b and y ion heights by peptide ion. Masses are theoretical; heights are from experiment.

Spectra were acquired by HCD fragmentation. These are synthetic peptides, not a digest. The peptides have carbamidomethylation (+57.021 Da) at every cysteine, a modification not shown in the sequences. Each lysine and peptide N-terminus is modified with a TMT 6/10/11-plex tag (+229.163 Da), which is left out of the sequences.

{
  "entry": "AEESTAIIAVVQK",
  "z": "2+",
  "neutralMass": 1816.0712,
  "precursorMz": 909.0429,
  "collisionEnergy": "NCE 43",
  "mass_to_charge": [301.21, 376.28, 430.25, 504.33, 559.29, 603.40, 646.32, 702.47, 747.37, 773.51, 818.41, 886.59, 931.49, 1044.58, 1115.61, 1214.68],
  "y": [42, 60, 39, 34, 34, 29, 27, 13, 51, 13, 100, 10, 62, 27, 21, 8],
  "label": ["b1+", "y1+", "b2+", "y2+", "b3+", "y3+", "b4+", "y4+", "b5+", "y5+", "b6+", "y6+", "b7+", "b8+", "b9+", "b10+"]
}

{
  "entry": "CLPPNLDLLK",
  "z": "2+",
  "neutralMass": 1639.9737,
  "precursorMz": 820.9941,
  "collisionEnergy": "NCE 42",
  "mass_to_charge": [376.28, 390.20, 489.36, 503.28, 521.33, 569.86, 600.34, 602.44, 717.47, 811.43, 830.55, 944.60, 1039.54, 1041.65, 1138.70],
  "y": [28, 100, 14, 28, 1, 3, 2, 16, 6, 2, 3, 2, 2, 5, 6],
  "label": ["y1+", "b1+", "y2+", "b2+", "y7++", "y8++", "b3+", "y3+", "y4+", "b5+", "y5+", "y6+", "b7+", "y7+", "y8+"]
}

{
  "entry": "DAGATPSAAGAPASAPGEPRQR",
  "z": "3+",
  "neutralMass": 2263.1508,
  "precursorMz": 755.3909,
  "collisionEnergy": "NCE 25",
  "mass_to_charge": [175.12, 278.67, 303.18, 345.20, 371.70, 416.23, 420.23, 455.75, 473.26, 499.26, 544.29, 556.33, 583.31, 618.83, 645.34, 647.34, 682.86, 718.37, 742.39],
  "y": [16, 100, 5, 16, 2, 8, 20, 5, 5, 3, 17, 12, 37, 6, 54, 10, 3, 2, 2],
  "label": ["y1+", "y4++", "y2+", "b1+", "y6++", "b2+", "y7++", "y8++", "b3+", "y9++", "b4+", "y4+", "y11++", "y12++", "b5+", "y13++", "y14++", "y15++", "y6+"]
}

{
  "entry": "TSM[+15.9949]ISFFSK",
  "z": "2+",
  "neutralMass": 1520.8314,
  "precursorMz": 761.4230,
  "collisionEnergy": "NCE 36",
  "mass_to_charge": [331.22, 376.28, 418.25, 463.31, 565.29, 610.38, 678.37, 757.44, 765.40, 844.48, 912.47, 957.56, 1059.54, 1104.60, 1146.57, 1191.63],
  "y": [72, 63, 49, 71, 29, 63, 15, 55, 13, 100, 12, 37, 8, 3, 6, 7],
  "label": ["b1+", "y1+", "b2+", "y2+", "b3+", "y3+", "b4+", "y4+", "b5+", "y5+", "b6+", "y6+", "b7+", "y7+", "b8+", "y8+"]
}